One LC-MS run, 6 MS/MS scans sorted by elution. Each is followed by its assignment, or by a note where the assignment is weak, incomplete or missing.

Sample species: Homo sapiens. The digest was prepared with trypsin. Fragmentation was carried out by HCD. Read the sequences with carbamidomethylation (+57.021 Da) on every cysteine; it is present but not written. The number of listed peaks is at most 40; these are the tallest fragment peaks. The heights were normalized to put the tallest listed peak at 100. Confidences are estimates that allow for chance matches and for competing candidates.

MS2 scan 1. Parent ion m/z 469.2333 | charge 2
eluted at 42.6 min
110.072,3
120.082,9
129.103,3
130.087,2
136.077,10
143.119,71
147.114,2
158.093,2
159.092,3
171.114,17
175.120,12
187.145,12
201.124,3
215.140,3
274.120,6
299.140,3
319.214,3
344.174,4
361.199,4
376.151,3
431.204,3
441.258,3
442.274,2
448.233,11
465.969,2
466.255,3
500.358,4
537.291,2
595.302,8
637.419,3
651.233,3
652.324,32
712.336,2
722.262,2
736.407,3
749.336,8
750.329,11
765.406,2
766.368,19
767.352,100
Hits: {"AVN(deam)GFSWR": "99%"}
Observed mass: 936.452 Da | Order taken from the database: A1-V2
Peak annotations: y6 (767.35); a2 (143.12); y5 (652.32); b2 (171.11); y1 (175.12); y3 (448.23); y6-NH3 (750.33); F immonium (120.08); y4 (595.30); y6-H2O (749.34); SW internal (274.12); y2-NH3 (344.17); y2 (361.20); W immonium (159.09); y3-NH3 (431.20); y1-NH3 (158.09)

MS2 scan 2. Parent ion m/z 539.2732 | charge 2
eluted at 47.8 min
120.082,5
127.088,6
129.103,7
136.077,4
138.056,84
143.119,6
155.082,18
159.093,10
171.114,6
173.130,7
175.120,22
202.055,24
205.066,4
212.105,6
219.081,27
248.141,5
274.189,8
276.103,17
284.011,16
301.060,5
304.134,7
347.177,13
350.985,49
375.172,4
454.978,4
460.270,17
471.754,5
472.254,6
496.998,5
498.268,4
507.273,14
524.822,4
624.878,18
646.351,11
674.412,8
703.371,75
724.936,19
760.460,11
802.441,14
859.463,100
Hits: {"AM(ox)GVGWWVR": "99%"}
Observed mass: 1076.532 Da | Order taken from the database: A1-M2
Peak annotations: y7 (859.46); y5 (703.37); b2 (219.08); y1 (175.12); b2-CH4SO (155.08); b3 (276.10); y3 (460.27); y6 (802.44); parent-CH4SO^2 (507.27); a4 (347.18); y4 (646.35); W immonium (159.09); y2 (274.19); M(ox)GV internal (304.13); b3-CH4SO (212.11); b4 (375.17); M(ox)G internal (205.07)

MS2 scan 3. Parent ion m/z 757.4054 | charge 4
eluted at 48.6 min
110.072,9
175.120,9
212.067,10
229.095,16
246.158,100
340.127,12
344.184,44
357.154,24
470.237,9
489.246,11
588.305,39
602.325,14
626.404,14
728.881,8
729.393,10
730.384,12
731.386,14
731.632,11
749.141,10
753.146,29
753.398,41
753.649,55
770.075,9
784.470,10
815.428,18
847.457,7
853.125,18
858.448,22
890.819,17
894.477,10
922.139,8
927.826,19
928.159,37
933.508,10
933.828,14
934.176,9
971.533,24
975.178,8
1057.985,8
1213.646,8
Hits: {"NNQLLHFAFREDKQWKLQQIQDAR": "90%"}
Observed mass: 3025.592 Da | Order taken from the database: H6-K16, Q21-D22
Peak annotations: y2 (246.16); parent-NH3^4 iso2 (753.65); parent-NH3^4 iso1 (753.40); b22^3 iso1 (928.16); parent-NH3^4 (753.15); b3 (357.15); y8 (971.53); y7 (858.45); b22^3 (927.83); y19^3 (815.43); y20^3 (853.13); y21^3 (890.82); b2 (229.10); y5 (602.33); y6 (730.38); b3-NH3 (340.13); y4 (489.25); b2-NH3 (212.07); y22^3 (933.51); y1 (175.12); H immonium (110.07); b4 (470.24); y19-H2O^2 (1213.65)

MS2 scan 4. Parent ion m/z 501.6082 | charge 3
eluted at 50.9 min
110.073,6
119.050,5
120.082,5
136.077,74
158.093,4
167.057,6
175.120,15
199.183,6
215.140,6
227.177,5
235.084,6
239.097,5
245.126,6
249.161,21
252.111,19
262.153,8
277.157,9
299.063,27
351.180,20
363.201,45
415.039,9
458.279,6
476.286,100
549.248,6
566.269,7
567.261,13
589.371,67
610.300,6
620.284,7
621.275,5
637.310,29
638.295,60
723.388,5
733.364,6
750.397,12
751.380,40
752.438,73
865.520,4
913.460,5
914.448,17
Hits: {"NHVSQ(deam)AIYLLTSR": "98%"}
Observed mass: 1501.803 Da | Order taken from the database: N1-H2, S4-Q5
Peak annotations: y4 (476.29); Y immonium (136.08); y6 (752.44); y5 (589.37); b6 (638.30); y3 (363.20); b7 (751.38); IY-CO internal (249.16); b3 (351.18); b2 (252.11); b8 (914.45); y1 (175.12); b5 (567.26); IY internal (277.16); y2 (262.15); b6-H2O (620.28); y4-H2O (458.28); LL-CO internal (199.18); b5-H2O (549.25); y2-NH3 (245.13); LT internal (215.14); H immonium (110.07); a6 (610.30); b7-H2O (733.36); b2-NH3 (235.08); a7 (723.39); LL internal (227.18); y1-NH3 (158.09); y7 (865.52)

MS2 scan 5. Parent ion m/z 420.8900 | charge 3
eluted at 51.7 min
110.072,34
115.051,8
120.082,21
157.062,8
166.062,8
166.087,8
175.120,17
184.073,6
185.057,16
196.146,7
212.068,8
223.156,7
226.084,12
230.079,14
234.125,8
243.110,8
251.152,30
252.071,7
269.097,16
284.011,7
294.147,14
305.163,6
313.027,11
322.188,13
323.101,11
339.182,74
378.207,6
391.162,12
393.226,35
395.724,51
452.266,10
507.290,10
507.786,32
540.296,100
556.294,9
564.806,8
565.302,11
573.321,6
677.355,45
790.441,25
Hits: {"N(deam)NQLLHFAFR": "60%", "NN(deam)QLLHFAFR": "35%"}
The site of the modification is ambiguous.
Observed mass: 1259.648 Da
Peak annotations, taking the likeliest candidate: y4 (540.30); y5^2 (339.18); y6^2 (395.72); y5 (677.36); y3 (393.23); H immonium (110.07); y8-NH3^2 (507.79); LH internal (251.15); y6 (790.44); F immonium (120.08); y1 (175.12); b2 (230.08); y2 (322.19); y9-NH3^2 iso1 (565.30); y7^2 (452.27); b2-H2O (212.07); y9-NH3^2 (564.81); NQ internal (243.11); LH-CO internal (223.16); y9^2 (573.32); y2-NH3 (305.16)

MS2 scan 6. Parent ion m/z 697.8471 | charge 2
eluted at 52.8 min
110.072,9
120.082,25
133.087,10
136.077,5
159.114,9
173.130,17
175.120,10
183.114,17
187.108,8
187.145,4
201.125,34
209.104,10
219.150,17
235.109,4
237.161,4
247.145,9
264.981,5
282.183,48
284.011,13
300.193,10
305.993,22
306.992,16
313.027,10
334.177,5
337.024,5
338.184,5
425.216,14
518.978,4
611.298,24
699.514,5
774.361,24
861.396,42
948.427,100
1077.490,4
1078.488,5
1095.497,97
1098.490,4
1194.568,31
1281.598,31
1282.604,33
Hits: {"ISVFSSYWSYR": "99%"}
Observed mass: 1393.680 Da | Order taken from the database: none
Peak annotations: y7 (948.43); y8 (1095.50); b3-H2O (282.18); y6 (861.40); b2 (201.13); y10 iso1 (1282.60); y9 (1194.57); y10 (1281.60); F immonium (120.08); y4 (611.30); y5 (774.36); a2 (173.13); b2-H2O (183.11); VF-CO internal (219.15); y3 (425.22); y1 (175.12); b3 (300.19); SV-CO internal (159.11); VF internal (247.15); SV internal (187.11); y2 (338.18); SVF internal (334.18); y8-H2O iso1 (1078.49); Y immonium (136.08); FS internal (235.11); y8-H2O (1077.49)